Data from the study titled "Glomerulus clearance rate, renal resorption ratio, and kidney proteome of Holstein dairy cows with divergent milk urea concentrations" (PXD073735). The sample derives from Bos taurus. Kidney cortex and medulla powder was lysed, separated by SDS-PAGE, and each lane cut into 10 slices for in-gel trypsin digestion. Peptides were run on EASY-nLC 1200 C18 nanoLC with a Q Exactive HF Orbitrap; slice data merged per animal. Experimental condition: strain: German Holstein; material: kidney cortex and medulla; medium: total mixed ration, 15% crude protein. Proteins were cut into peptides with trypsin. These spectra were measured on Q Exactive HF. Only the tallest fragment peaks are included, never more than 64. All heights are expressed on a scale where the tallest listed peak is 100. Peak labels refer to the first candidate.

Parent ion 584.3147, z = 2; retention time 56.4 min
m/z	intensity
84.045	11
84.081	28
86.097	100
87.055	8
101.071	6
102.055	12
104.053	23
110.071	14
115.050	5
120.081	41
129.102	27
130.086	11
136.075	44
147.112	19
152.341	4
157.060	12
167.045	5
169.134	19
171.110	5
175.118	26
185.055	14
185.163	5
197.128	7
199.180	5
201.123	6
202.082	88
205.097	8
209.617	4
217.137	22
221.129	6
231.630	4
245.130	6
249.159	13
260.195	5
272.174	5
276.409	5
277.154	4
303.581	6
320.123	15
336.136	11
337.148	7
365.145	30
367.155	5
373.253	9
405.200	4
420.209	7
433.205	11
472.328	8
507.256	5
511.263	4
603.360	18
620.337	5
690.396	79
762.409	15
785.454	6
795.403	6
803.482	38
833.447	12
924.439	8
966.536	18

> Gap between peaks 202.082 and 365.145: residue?
A difference of 163.063 is observed; it matches tyrosine (Y), residue mass 163.063.

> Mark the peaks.
175.118 = y(1) +R, 373.253 = y(3) +VV, 472.328 = y(4) +V, 603.360 = y(5) +M, 690.396 = y(6) +S, 803.482 = y(7) +L, 966.536 = y(8) +Y, 202.082 = b(2) +SN, 365.145 = b(3) +Y, 185.055 = b(2)-17, 337.148 = a(3), 201.123 = int. LS, 249.159 = int. YL-28, 277.154 = int. YL, 86.097 = imm L/I, 87.055 = imm N, 104.053 = imm M, 136.075 = imm Y

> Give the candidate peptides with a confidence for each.
1) SNYLSMVVVR - 0.99

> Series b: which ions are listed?
b2 and b3.

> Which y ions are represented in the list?
y1, y3, y4, y5, y6, y7 and y8.